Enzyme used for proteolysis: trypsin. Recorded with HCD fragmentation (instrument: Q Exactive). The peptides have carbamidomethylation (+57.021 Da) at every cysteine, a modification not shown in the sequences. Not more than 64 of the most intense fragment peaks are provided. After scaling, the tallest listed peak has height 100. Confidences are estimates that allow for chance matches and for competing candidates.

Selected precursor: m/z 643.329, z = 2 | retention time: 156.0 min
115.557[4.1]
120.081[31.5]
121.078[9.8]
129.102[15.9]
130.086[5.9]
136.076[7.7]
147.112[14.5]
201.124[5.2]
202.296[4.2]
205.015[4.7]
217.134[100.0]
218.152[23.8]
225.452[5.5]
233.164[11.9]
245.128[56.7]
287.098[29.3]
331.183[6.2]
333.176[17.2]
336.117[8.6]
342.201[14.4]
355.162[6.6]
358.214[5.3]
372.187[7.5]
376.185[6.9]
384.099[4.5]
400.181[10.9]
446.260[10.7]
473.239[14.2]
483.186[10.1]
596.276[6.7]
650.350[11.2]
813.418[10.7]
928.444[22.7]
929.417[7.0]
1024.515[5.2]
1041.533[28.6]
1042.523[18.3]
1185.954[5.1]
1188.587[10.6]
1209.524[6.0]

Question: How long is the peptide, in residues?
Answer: 11 residues long.

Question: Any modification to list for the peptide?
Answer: No modifications to list.

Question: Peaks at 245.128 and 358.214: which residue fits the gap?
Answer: Subtraction gives 113.086, which matches the residue mass of leucine or isoleucine (L/I) (113.084).

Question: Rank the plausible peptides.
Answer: {"PFLDYGFIDAK": 0.99}

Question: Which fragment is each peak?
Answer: 120.081 -> imm F, 129.102 -> y1-H2O, 130.086 -> y1-NH3, 136.076 -> imm Y, 147.112 -> y1, 201.124 -> y2-NH3, 217.134 -> a2, 218.152 -> y2, 245.128 -> b2, 333.176 -> y3, 336.117 -> internal DYG, 358.214 -> b3, 376.185 -> internal FLD, 446.260 -> y4, 473.239 -> b4, 483.186 -> internal DYGF, 650.350 -> y6, 813.418 -> y7, 928.444 -> y8, 1024.515 -> y9-NH3, 1041.533 -> y9, 1188.587 -> y10

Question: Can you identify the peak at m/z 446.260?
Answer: The ion y4 accounts for m/z 446.260: the last 4 residues (IDAK), charge 1+.